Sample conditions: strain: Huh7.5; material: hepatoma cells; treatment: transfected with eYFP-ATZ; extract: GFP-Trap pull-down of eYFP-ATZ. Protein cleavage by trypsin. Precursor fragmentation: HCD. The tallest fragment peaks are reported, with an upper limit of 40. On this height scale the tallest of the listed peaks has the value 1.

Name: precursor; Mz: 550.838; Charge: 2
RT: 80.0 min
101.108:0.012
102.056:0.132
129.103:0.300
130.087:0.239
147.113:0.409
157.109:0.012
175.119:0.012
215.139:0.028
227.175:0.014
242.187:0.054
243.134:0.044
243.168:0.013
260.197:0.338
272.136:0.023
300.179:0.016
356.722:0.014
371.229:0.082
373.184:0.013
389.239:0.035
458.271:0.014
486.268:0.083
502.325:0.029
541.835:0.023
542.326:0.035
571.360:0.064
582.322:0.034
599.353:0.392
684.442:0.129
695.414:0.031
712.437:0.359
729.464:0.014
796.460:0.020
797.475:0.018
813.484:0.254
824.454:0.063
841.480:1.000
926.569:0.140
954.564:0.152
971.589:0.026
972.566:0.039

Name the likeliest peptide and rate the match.
KDKEVIQLK - good, 95%

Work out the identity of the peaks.
b7 = 841.480, y1 = 147.113, y2 = 260.197, y1-H2O = 129.103, a7 = 813.484, y1-NH3 = 130.087, b8 = 954.564, a8 = 926.569, imm(E) = 102.056, y3-NH3 = 371.229, b7-NH3 = 824.454, y2-H2O = 242.187, y8 = 972.566, precursor-NH3^2 = 542.326, b5-H2O = 582.322, b6-H2O = 695.414, precursor-H2O^2 = 541.835, y2-NH3 = 243.168, a1 = 101.108

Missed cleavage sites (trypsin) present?
Yes; the enzyme missed 2, after K1 and K3.